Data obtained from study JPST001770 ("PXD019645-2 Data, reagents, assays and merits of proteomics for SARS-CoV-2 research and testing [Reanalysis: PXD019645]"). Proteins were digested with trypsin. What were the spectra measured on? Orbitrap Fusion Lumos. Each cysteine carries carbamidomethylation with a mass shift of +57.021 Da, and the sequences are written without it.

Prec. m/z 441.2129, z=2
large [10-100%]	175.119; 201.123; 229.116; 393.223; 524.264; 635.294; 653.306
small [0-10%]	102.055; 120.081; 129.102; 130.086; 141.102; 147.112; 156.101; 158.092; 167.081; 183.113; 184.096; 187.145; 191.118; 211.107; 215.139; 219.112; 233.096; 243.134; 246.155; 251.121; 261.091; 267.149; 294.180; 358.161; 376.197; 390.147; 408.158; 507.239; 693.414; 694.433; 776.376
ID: DLEMFAR [99%]
Molecular formula: C38H60N10O12S
Monoisotopic mass: 880.4113 Da
Precursor error: -0.0 ppm
Cleavages seen: 5 of 6
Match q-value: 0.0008
Observed mass: 880.411 Da
Matched peaks: {"imm(E)": 102.055, "imm(F)": 120.081, "y(1)-NH3": 158.092, "y(1)": 175.119, "internal FA-CO": 191.118, "a(2)": 201.123, "b(2)-H2O": 211.107, "internal LE-CO": 215.139, "internal FA": 219.112, "b(2)": 229.116, "internal EM-CO": 233.096, "internal LE": 243.134, "y(2)": 246.155, "internal EM": 261.091, "b(3)": 358.161, "y(3)-NH3": 376.197, "internal EMF-H2O": 390.147, "y(3)": 393.223, "internal EMF": 408.158, "y(4)-NH3": 507.239, "y(4)": 524.264, "y(5)-H2O": 635.294, "y(5)": 653.306}